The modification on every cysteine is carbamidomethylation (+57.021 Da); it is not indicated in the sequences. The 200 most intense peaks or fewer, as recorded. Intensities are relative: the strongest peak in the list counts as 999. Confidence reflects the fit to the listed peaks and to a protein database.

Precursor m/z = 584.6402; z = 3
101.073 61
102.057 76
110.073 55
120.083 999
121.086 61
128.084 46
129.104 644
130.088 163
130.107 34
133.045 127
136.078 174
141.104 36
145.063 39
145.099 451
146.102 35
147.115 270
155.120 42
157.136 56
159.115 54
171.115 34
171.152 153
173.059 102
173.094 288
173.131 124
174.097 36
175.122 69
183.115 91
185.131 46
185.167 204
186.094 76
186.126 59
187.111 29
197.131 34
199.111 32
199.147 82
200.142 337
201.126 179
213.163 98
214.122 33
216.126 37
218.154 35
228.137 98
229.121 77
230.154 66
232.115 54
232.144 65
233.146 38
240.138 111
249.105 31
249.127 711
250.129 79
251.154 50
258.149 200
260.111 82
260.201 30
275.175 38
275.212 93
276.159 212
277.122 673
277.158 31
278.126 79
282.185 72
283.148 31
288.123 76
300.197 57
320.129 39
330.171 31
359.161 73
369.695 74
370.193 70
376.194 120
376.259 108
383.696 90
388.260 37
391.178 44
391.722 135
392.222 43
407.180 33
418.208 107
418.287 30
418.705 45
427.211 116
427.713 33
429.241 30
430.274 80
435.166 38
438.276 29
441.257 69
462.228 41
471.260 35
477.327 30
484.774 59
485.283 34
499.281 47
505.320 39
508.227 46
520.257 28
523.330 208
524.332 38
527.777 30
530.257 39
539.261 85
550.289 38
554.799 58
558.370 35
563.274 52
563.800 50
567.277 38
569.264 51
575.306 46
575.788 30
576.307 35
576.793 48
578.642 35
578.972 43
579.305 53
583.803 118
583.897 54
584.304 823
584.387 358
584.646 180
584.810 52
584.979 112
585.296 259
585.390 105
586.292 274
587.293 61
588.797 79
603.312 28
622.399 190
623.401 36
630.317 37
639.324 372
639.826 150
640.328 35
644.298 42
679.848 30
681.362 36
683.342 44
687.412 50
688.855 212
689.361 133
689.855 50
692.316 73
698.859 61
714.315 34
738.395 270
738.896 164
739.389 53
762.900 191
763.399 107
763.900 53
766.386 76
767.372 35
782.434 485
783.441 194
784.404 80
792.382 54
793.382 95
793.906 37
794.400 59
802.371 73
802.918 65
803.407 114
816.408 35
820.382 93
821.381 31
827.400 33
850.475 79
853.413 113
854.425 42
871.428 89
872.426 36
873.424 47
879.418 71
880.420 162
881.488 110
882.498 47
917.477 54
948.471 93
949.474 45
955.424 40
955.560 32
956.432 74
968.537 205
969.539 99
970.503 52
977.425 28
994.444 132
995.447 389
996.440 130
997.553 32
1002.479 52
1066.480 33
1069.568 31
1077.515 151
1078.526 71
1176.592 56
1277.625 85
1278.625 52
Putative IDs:
#1 FEVVTVEKQETADEK, probability 90%
Mass error: +20.7 ppm
Bonds covered: 14 of 14
From protein: Riboflavin biosynthesis protein (ribF, A0A2R7ZZV4)
Taxon: Carnobacterium divergens
Precursor neutral mass: 1750.899 Da
Explained peaks:
101.073: imm. Q
102.057: imm. E
120.083: imm. F
121.086: imm. F 13C
129.104: y1-H2O
130.088: y1-NH3
130.107: y1-H2O 13C
147.115: y1
249.127: a2
250.129: a2 13C
258.149: y2-H2O
276.159: y2
277.122: b2
278.126: b2 13C
282.185: int. VVT-H2O
288.123: int. TAD
300.197: int. VVT
330.171: int. TVE
359.161: int. QET
376.194: b3
429.241: int. EVVT
462.228: y4
530.257: y9-H2O++
539.261: y9++
563.274: y5
578.642: parent-H2O+++
578.972: parent-H2O+++ 13C
579.305: parent-H2O+++ 13C2
588.797: y10++
630.317: y11-H2O++
639.324: y11++
639.826: y11++ 13C
640.328: y11++ 13C2
679.848: y12-H2O++
681.362: b12++
688.855: y12++
689.361: y12++ 13C
692.316: y6
738.395: y13++
738.896: y13++ 13C
793.906: y14-H2O++
794.400: y14-NH3++
802.371: y7-H2O
802.918: y14++
803.407: b14++
820.382: y7
821.381: y7 13C
948.471: y8
949.474: y8 13C
1077.515: y9
1078.526: y9 13C
1176.592: y10
1277.625: y11
1278.625: y11 13C
Probably co-isolated: NLKDDPTSVCVFTKK/3 at m/z 584.65, with b2 228.137, y2 275.212, y3 376.259, b4 471.260, y4 523.330, b5 586.292, y5 622.399, b6 683.342, y6 782.434, b8 871.428, y8 968.537, b9 970.503

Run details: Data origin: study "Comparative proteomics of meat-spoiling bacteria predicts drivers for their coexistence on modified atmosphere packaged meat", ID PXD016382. Sample details: material: bacterial cells; medium: meat simulation medium; time: exponential growth phase. Digestion protease: trypsin. Acquisition details: instrument Q Exactive HF-X, fragmentation HCD.